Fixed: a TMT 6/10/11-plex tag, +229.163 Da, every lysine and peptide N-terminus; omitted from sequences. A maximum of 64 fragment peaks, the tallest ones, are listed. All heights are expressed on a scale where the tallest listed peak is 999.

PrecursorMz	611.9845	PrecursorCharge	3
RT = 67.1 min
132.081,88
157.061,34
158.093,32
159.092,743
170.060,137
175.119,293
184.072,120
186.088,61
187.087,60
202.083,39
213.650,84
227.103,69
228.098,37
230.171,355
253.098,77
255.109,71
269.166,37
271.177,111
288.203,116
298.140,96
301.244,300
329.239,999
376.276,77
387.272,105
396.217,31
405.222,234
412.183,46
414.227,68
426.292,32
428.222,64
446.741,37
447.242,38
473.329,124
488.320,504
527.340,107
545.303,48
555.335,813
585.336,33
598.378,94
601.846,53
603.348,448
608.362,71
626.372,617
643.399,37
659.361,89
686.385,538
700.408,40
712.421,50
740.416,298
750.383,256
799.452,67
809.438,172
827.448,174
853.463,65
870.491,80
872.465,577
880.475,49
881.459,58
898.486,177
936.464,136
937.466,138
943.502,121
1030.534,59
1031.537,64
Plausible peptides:
- VPEANSAWM(+15.99)DTVIR (prob. 0.99)
Modifications: oxidation on M9
Molecular formula: C77[13C]4H129N20[15N]O25S
Precursor mass error: +1.3 ppm
Matched intensity: 85%
Backbone bonds with an ion: 13 of 13
Peak annotations:
132.081,88 (unknown)
157.061,34 (unknown)
158.093,32 (y1-NH3)
159.092,743 (immonium W)
170.060,137 (unknown)
175.119,293 (y1)
184.072,120 (internal NS-H2O)
186.088,61 (internal AN)
187.087,60 (unknown)
202.083,39 (internal NS)
213.650,84 (unknown)
227.103,69 (internal PE)
228.098,37 (unknown)
230.171,355 (cleaved tag)
253.098,77 (unknown)
255.109,71 (unknown)
269.166,37 (unknown)
271.177,111 (y2-NH3)
288.203,116 (y2)
298.140,96 (internal PEA)
301.244,300 (a1)
329.239,999 (b1)
376.276,77 (unknown)
387.272,105 (y3)
396.217,31 (unknown)
405.222,234 (unknown)
412.183,46 (internal PEAN)
414.227,68 (unknown)
426.292,32 (b2)
428.222,64 (unknown)
446.741,37 (unknown)
447.242,38 (unknown)
473.329,124 (unknown)
488.320,504 (y4)
527.340,107 (a3)
545.303,48 (unknown)
555.335,813 (b3)
585.336,33 (y5-H2O)
598.378,94 (a4)
601.846,53 (unknown)
603.348,448 (y5)
608.362,71 (b4-H2O)
626.372,617 (b4)
643.399,37 (unknown)
659.361,89 (unknown)
686.385,538 (y6-CH4SO)
700.408,40 (unknown)
712.421,50 (a5)
740.416,298 (b5)
750.383,256 (y6)
799.452,67 (a6)
809.438,172 (b6-H2O)
827.448,174 (b6)
853.463,65 (unknown)
870.491,80 (a7)
872.465,577 (y7-CH4SO)
880.475,49 (b7-H2O)
881.459,58 (b7-NH3)
898.486,177 (b7)
936.464,136 (y7)
937.466,138 (y7 isotope)
943.502,121 (y8-CH4SO)
1030.534,59 (y9-CH4SO)
1031.537,64 (y9-CH4SO isotope)

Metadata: The biological source of the sample is Drosophila melanogaster. Cleaved with trypsin. Spectra from Orbitrap Fusion, fragmentation method HCD.